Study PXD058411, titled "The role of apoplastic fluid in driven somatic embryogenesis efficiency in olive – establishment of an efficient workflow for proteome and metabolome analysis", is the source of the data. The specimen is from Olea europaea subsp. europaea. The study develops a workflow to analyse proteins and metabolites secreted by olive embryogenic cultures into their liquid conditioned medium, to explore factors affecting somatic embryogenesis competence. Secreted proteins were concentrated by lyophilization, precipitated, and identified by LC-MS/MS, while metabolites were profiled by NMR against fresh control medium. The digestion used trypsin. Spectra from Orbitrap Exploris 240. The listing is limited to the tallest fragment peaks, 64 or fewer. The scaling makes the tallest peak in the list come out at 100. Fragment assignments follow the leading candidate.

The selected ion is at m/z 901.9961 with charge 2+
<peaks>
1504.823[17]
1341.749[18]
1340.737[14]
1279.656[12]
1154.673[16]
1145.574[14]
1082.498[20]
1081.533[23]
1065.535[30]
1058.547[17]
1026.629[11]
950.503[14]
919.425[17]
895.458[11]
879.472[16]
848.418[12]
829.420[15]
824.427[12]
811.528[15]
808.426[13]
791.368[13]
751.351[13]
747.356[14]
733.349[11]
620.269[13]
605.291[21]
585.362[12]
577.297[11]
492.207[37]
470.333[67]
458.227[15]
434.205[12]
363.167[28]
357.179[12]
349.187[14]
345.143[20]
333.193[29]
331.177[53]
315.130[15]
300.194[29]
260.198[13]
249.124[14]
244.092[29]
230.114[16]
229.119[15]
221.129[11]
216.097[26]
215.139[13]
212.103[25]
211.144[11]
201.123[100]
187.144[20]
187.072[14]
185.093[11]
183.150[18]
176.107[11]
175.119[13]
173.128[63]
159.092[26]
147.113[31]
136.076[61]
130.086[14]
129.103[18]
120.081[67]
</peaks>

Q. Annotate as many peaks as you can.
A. 147.113 (y1) | 260.198 (y2) | 470.333 (y4) | 585.362 (y5) | 811.528 (y7) | 1154.673 (y10) | 1340.737 (y11) | 201.123 (b2) | 300.194 (b3) | 129.103 (y1-18) | 130.086 (y1-17) | 173.128 (a2) | 136.076 (Y immonium) | 159.092 (W immonium) | 1341.749 (y11+i)

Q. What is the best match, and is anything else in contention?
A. TVVYWEDVLLDPIIK
Match probability: 99%

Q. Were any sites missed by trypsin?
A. None.

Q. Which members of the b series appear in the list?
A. b2 and b3.